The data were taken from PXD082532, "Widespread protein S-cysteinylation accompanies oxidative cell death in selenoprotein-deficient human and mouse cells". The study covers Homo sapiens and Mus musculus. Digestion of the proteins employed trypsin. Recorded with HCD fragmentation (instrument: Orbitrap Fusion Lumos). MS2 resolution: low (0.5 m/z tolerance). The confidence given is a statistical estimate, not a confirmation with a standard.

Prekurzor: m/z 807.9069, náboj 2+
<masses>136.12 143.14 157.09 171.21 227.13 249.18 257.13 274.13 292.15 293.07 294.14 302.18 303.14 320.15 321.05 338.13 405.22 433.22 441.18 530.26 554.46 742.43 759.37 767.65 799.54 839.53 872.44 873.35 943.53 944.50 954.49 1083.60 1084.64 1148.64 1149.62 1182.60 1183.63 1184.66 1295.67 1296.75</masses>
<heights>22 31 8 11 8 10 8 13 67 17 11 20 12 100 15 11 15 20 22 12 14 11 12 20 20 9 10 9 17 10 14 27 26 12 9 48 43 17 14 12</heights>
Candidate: (+42.01)-NYIVEDGDIIFFK [80%]
Observed mass: 1613.799 Da
Peaks accounted for: 320.15 [b2]; 292.15 [a2]; 1182.60 [y10]; 1183.63 [y10+i]; 1083.60 [y9]; 136.12 [imm. Y]; 441.18 [y3]; 302.18 [b2-18]; 433.22 [b3]; 405.22 [a3]; 954.49 [y8]; 554.46 [y4]; 1295.67 [y11]; 1296.75 [y11+i]; 759.37 [b6-17]; 294.14 [y2]; 839.53 [y7]; 157.09 [b1]